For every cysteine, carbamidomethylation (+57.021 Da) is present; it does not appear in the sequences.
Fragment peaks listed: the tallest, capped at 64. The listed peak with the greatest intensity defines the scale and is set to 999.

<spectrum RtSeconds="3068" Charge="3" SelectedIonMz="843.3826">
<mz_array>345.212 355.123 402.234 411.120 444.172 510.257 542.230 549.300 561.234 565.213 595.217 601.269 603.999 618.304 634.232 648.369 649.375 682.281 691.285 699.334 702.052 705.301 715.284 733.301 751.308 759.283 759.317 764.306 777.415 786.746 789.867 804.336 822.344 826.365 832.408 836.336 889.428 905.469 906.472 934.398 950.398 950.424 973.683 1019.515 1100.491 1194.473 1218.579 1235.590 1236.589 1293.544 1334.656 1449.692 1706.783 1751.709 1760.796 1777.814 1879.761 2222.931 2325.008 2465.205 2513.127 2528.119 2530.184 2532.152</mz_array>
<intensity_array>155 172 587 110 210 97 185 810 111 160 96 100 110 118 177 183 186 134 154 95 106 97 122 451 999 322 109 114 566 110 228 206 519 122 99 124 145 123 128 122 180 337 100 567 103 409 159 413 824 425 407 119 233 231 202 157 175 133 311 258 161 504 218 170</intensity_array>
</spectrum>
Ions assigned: 345.212 (y3+), 402.234 (y4+), 549.300 (y5+), 648.369 (y6+), 777.415 (y7+), 905.469 (y8+), 1019.515 (y9+), 510.257 (y9++), 1235.590 (y11+), 618.304 (y11++), 1334.656 (y12+), 1449.692 (y13+), 789.867 (y14++), 1706.783 (y15+), 1777.814 (y16+), 595.217 (b5+), 751.308 (b7+), 822.344 (b8+), 950.398 (b9+), 1194.473 (b11+), 1293.544 (b12+), 1751.709 (b16+), 1760.796 (y16-NH3+), 2222.931 (y20-H2O+), 2325.008 (y21-NH3+), 634.232 (b6-H2O+), 733.301 (b7-H2O+), 804.336 (b8-H2O+), 2528.119 (precursor+), 444.172 (int(AQED)), 906.472 (y8+ M+1)
Best candidate: SVTM(+15.99)CGVAQEDVSENQEVFGPTK
ID confidence: confident
Formula: C104H166N28O41S2
Error: +2.1 ppm
Matched intensity: 64%
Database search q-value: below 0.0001
Precursor neutral mass: 2527.126 Da

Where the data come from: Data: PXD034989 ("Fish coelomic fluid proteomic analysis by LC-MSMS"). The proteins underwent trypsin digestion. The experiment used timsTOF Pro as its mass spectrometer.